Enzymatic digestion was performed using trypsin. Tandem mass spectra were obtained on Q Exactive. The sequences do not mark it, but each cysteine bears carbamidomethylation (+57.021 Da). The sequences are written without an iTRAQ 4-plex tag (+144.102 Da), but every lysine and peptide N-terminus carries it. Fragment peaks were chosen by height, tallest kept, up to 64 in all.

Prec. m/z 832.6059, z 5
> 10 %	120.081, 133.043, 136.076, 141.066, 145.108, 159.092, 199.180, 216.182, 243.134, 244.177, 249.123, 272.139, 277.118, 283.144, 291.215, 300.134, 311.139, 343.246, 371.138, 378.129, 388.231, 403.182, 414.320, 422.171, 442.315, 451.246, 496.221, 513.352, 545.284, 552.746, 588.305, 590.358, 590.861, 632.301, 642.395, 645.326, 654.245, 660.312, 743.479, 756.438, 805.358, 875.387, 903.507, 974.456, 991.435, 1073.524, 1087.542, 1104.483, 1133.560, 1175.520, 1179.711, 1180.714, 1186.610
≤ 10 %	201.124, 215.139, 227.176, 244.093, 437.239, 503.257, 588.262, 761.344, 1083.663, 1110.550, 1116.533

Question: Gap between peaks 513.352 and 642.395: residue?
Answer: The gap equals 129.043 and corresponds to glutamate (E), which has a residue mass of 129.043.

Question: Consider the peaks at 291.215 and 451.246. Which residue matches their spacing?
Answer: The gap is 160.031, which matches cysteine (C) with carbamidomethylation, residue mass 160.031.

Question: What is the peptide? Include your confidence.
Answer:
- VVVAENFDDIVNEEDKDVLIEFYAP[Oxidation]WCGHCK: 0.85

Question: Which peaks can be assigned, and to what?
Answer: immonium F (120.081), immonium C(cam) (133.043), immonium Y (136.076), whole tag (145.108), immonium W (159.092), internal LI-CO (199.180), internal IE-CO (215.139), a1 (216.182), internal LI (227.176), internal IE (243.134), internal EN (244.093), b1 (244.177), internal EF-CO (249.123), internal P[Oxidation]W-CO (272.139), internal EF (277.118), internal FY-CO (283.144), y1 (291.215), internal P[Oxidation]W (300.134), internal FY (311.139), b2 (343.246), internal FDD (378.129), internal DK (388.231), y5 2+ (403.182), a3 (414.320), b3 (442.315), y2 (451.246), y6 2+ (496.221), internal DKD (503.257), b4 (513.352), y7 2+ (552.746), y8 2+ (588.262), y3 (588.305), internal EDKD (632.301), b5 (642.395), y4 (645.326), internal P[Oxidation]WCGH (654.245), b6 (756.438), y5 (805.358), b7 (903.507), y6 (991.435), y7 (1104.483), b17 2+ (1110.550), b9-NH3 (1116.533), b9 (1133.560), y8 (1175.520)

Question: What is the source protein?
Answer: Protein disulfide-isomerase A3 (Pdia3, P27773), residues 380 to 410.

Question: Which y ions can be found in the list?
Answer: y1, y2, y3, y4, y5, y6, y7 and y8.

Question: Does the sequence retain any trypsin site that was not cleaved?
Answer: Number missed: 1, directly after K16.